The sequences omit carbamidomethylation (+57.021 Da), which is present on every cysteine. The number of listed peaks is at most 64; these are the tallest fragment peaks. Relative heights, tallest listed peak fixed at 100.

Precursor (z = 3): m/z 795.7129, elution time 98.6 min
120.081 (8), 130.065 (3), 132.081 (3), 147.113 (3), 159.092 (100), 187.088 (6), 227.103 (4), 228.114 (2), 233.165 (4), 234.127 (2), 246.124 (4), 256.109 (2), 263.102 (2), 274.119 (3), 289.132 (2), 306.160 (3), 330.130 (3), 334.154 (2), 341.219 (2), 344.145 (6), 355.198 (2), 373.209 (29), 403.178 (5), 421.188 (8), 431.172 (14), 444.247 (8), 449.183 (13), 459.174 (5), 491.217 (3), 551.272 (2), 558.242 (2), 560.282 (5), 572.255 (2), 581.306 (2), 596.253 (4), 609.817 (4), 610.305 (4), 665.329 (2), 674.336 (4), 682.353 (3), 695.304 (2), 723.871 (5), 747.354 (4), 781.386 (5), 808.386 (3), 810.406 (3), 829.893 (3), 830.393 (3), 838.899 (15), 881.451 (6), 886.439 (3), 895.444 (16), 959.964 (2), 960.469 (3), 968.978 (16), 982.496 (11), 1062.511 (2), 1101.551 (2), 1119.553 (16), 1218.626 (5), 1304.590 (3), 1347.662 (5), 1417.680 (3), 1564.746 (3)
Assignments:
* 120.081 = Imm-F
* 147.113 = y(1)
* 159.092 = Imm-W
* 227.103 = internal PE
* 246.124 = internal SW-CO
* 256.109 = internal SW-H2O
* 263.102 = b(2)
* 274.119 = internal SW
* 306.160 = internal WF-CO
* 330.130 = internal DDV
* 334.154 = internal WF
* 344.145 = internal IDD
* 355.198 = y(3)-H2O
* 373.209 = y(3)
* 421.188 = a(3)
* 431.172 = b(3)-H2O
* 444.247 = y(4)
* 449.183 = b(3)
* 459.174 = internal DDVE
* 491.217 = internal FIDD
* 551.272 = y(10)-H2O^2
* 560.282 = y(10)^2
* 581.306 = y(5)
* 596.253 = b(4)
* 609.817 = y(11)^2
* 665.329 = y(6)-NH3
* 674.336 = y(12)^2
* 682.353 = y(6)
* 723.871 = y(13)^2
* 781.386 = y(14)^2
* 810.406 = y(7)
* 829.893 = y(15)-H2O^2
* 830.393 = y(15)-NH3^2
* 838.899 = y(15)^2
* 881.451 = y(8)
* 886.439 = y(16)-H2O^2
* 895.444 = y(16)^2
* 959.964 = y(17)-H2O^2
* 960.469 = y(17)-NH3^2
* 968.978 = y(17)^2
* 982.496 = y(9)
* 1101.551 = y(10)-H2O
* 1119.553 = y(10)
* 1218.626 = y(11)
* 1347.662 = y(12)
Putative peptide: (fo)-FSWFIDDVEVHTAQTHAPEK
Confidence: 0.80
Competing matches: FS(fo)WFIDDVEVHTAQTHAPEK (0.10)
Measured neutral mass: 2384.117 Da

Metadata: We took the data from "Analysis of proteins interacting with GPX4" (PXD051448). Sample origin: Homo sapiens. Sample conditions: strain: HEK293T; material: cell lysate; genotype: overexpression of Flag-GPX4; extract: anti-Flag immunoprecipitation. Protein digestion was performed with trypsin. Fragmentation: HCD; instrument: LTQ Orbitrap.